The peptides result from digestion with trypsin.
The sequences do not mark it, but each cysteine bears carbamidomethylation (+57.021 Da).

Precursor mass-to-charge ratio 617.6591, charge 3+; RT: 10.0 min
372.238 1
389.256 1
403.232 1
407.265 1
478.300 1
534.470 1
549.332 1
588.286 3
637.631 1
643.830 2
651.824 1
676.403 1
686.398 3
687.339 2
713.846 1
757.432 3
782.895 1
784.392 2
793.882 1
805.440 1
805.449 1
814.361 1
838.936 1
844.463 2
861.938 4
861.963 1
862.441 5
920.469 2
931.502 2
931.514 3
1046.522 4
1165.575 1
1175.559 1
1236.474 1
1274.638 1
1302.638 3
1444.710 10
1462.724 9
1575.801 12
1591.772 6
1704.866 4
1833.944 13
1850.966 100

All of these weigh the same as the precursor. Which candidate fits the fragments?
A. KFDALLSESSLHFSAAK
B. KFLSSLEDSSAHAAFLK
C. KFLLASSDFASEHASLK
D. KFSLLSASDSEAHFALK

B = KFLSSLEDSSAHAAFLK. How many b and y ions match? 3 for A, 25 for B, 6 for C and 11 for D.

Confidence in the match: 0.99
Annotation: 389.26 [b3] | 403.23 [b7 2+] | 407.27 [y3] | 478.30 [y4] | 549.33 [y5] | 588.29 [y11 2+] | 651.82 [b12 2+] | 676.40 [b6] | 686.40 [y6] | 687.34 [b13 2+] | 713.85 [b14-H2O 2+] | 757.43 [y7] | 805.45 [b7] | 844.46 [y8] | 861.94 [y16 2+] | 862.44 [y16 2+ isotope] | 920.47 [b8] | 931.50 [y9] | 1046.52 [y10] | 1165.58 [b11] | 1175.56 [y11] | 1274.64 [a12] | 1302.64 [b12] | 1444.71 [b14] | 1462.72 [y14] | 1575.80 [y15] | 1591.77 [b15] | 1704.87 [b16] | 1850.97 [prec]